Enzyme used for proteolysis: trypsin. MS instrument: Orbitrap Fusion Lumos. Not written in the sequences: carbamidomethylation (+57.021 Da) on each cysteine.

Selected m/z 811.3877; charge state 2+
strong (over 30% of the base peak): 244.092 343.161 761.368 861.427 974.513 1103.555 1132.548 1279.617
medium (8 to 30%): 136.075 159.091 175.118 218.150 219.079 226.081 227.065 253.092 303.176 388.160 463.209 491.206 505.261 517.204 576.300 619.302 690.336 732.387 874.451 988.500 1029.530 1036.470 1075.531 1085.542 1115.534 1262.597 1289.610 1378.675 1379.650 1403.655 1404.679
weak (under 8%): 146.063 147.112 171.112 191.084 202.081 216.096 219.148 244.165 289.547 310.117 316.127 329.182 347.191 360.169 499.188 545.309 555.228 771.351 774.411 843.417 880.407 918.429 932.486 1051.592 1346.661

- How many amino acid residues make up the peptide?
  A total of 14 residues.

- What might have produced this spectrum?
  1. DQVFGSNLANLCQR: 99%

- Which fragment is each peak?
    244.092 b2
  1279.617 y11
  1132.548 y10
  761.368 y6
  343.161 b3
  690.336 y5
  1378.675 y12
  874.451 y7
  463.209 y3
  988.500 y8
  1075.531 y9
  1262.597 y11-NH3
  175.118 y1
  227.065 b2-NH3
  576.300 y4
  1115.534 y10-NH3
  303.176 y2
  226.081 b2-H2O
  216.096 a2
  202.081 int SN
Apparently also in the isolation window: MSGGWELELNGTEAK/2 at m/z 811.38, with y1 147.112, y2 218.150, b2 219.079, y3 347.191, y5 505.261, y6 619.302, y7 732.387, y8 861.427, y9 974.513, y10 1103.555, y12 1346.661